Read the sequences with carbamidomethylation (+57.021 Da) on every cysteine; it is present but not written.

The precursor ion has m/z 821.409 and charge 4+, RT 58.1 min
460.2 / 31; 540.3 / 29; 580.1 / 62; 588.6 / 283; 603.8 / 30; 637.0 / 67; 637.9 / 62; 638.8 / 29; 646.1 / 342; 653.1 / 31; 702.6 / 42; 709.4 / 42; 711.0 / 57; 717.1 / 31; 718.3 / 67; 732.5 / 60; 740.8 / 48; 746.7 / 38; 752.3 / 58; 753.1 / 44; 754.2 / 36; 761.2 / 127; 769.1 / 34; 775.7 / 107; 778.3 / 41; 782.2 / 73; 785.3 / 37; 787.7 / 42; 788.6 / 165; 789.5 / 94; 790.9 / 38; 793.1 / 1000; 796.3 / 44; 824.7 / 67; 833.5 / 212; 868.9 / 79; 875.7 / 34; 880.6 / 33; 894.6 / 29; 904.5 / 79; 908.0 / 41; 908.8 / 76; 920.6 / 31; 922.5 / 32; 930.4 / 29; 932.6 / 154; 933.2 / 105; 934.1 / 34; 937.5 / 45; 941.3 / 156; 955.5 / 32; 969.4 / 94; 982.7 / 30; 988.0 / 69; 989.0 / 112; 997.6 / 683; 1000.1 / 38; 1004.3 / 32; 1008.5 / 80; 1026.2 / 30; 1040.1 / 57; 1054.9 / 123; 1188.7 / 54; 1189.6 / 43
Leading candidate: DAGYRRAEKKDEGAAPSGFAPSFRGGFGRPQ, 0.90
Mods: none; Monoisotopic mass: 3281.6079 Da; Cleavages seen: 4 of 30; From protein: Small ribosomal subunit protein eS10A (rps1001, O14112); Organism: Schizosaccharomyces pombe; Residues whose order the peaks leave open: D1-K10, G13-R24, G25-Q31
Annotation: 588.6 = b10(2+), 646.1 = b11(2+), 718.3 = y7, 775.7 = y15-H2O(2+) or y15-NH3(2+), 932.6 = y19(2+), 1054.9 = y21(2+)

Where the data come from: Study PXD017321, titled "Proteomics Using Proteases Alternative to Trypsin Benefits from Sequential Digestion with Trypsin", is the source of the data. Organism: Schizosaccharomyces pombe OY26. The mass spectrometer used was LTQ Orbitrap Elite, with CID as the fragmentation method. Fragment masses are of low resolution, good to about 0.5 m/z.